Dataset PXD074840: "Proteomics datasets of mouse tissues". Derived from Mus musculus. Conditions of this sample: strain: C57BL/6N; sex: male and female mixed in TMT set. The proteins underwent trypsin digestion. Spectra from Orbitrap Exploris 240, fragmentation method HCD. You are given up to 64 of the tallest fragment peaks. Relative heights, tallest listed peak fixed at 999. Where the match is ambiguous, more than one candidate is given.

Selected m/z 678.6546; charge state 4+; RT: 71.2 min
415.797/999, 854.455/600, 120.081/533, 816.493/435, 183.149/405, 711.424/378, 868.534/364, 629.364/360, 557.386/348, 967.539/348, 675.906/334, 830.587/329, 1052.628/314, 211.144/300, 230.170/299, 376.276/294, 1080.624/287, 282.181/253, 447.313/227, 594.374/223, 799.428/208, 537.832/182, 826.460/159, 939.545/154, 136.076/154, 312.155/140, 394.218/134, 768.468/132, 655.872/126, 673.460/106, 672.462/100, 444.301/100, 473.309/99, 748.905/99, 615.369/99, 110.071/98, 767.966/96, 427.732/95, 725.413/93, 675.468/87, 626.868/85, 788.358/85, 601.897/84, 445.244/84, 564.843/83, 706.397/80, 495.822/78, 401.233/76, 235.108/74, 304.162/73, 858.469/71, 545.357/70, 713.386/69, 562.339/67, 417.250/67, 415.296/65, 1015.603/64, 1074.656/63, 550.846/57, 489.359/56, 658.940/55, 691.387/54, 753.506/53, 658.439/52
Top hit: MLRPLNELLPLAYIEDPK[TMT6plex]K[TMT6plex]
Match probability: 99%
Mods: a TMT 6/10/11-plex tag on K18 and a TMT 6/10/11-plex tag on K19
Formula: C120[13C]8H213N27[15N]2O32S
Share of listed intensity explained: 62%
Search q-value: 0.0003
Protein: Murinoglobulin-1 (Mug1, P28665)
Precursor neutral mass: 2710.589 Da
Order taken from the database: M1-R3, P4-N6, P17-K18
Fragment ions: y3^2 = 415.797, b7 = 854.455, y10^2 = 816.493, PL-CO internal = 183.149, y8^2 = 711.424, b8 = 967.539, y7^2 = 675.906, y3 = 830.587, a9 = 1052.628, PL internal = 211.144, whole tag = 230.170, y1 = 376.276, b9 = 1080.624, PLA internal = 282.181, y6^2 = 594.374, y5^2 = 537.832, a7 = 826.460, a8 = 939.545, imm(Y) = 136.076, y9^2 13C = 768.468, y4^2 = 473.309, y9^2 = 767.966, b7^2 = 427.732, b6 = 725.413, PLAY internal = 445.244, b3 = 401.233, AY internal = 235.108, y5 = 1074.656